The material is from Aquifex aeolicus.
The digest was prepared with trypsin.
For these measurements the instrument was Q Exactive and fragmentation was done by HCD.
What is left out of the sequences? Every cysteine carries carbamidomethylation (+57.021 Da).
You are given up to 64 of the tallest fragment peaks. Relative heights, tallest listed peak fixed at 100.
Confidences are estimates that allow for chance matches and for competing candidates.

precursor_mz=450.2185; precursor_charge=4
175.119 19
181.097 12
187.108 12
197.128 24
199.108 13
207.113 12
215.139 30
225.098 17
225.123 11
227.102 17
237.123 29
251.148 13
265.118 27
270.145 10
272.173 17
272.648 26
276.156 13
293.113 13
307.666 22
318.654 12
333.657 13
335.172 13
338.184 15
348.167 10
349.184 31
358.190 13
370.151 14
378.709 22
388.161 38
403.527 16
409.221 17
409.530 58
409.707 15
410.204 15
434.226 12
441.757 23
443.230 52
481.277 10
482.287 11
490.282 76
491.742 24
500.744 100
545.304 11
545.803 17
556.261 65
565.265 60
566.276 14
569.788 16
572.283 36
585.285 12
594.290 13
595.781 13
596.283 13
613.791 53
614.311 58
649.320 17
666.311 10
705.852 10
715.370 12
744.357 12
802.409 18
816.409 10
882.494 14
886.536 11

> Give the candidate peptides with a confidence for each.
YSHLAPEDEEQARPR
Confidence in the match: firm
Other contenders: none found

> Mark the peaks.
175.119 -> y1, 272.173 -> y2, 378.709 -> y6^2+, 443.230 -> y7^2+, 500.744 -> y8^2+, 565.265 -> y9^2+, 613.791 -> y10^2+, 409.530 -> y10^3+, 705.852 -> y12^2+, 388.161 -> b3, 572.283 -> b5, 335.172 -> b6^2+, 482.287 -> y4-NH3, 434.226 -> y7-H2O^2+, 491.742 -> y8-H2O^2+, 556.261 -> y9-H2O^2+, 370.151 -> b3-H2O, 199.108 -> internal PE-CO, 225.098 -> internal SH, 227.102 -> internal PE, 251.148 -> internal HL, 338.184 -> internal SHL, 409.221 -> internal SHLA

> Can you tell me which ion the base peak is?
Ion: y8^2+. m/z: 500.744. Corresponds to the last 8 residues (DEEQARPR), charge 2+.

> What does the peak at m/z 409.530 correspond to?
For m/z 409.530, the assignment is y10^3+: the last 10 residues (PEDEEQARPR), charge 3+.

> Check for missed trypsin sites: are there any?
None were missed.

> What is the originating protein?
Heterodisulfide reductase subunit B (hdrB, O66718), residues 183 to 197.